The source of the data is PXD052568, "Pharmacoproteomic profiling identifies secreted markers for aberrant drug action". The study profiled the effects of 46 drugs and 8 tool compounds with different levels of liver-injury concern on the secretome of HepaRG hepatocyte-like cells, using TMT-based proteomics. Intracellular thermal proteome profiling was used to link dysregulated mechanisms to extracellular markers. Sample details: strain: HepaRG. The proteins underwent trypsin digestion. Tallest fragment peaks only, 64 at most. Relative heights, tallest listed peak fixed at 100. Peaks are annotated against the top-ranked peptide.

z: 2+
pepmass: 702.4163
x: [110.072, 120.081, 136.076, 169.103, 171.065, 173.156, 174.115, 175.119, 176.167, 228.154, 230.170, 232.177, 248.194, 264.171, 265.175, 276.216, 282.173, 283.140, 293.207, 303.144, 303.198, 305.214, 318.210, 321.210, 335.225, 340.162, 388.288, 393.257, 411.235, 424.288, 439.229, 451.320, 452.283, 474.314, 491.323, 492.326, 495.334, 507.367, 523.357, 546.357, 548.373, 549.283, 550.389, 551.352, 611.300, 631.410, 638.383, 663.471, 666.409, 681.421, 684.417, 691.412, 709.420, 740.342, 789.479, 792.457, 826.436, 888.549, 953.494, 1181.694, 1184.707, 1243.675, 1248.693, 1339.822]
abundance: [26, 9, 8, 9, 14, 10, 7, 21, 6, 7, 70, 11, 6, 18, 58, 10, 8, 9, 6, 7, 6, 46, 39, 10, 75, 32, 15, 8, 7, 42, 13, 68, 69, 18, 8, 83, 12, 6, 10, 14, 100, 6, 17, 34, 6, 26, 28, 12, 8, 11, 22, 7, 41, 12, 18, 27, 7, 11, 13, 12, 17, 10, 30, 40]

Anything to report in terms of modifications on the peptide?
Yes. Present: a TMTpro tag on the N-terminus, oxidation on M5 and a TMTpro tag on K7.

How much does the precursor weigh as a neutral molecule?
Computed: 1402.818 Da. Method: (m/z − 1.00728) × 2.

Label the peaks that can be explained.
y1 +K(+304.21) 451.320, y2 +P 548.373, b1 +(+304.21)-F 452.283, b2 +V 551.352, b3 +S 638.383, b4 +A 709.420, y3-CH4SO 631.410, y5-CH4SO 789.479, y6-CH4SO 888.549, b4-H2O 691.412, b5-CH4SO 792.457, a1 424.288, a2 523.357, a4 681.421, imm F 120.081, cleaved tag 305.214

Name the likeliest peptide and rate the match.
(+304.21)-FVSAM(+15.99)PK(+304.21)
Probability correct: 99%
Close rivals: none close

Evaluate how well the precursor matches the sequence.
Compared with the calculated m/z (702.4143), the error amounts to +2.9 ppm.

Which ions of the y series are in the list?
y1 and y2.

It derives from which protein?
GTPase-activating protein and VPS9 domain-containing protein 1 (GAPVD1, Q14C86), residues 982 to 988.

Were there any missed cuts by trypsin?
No missed sites.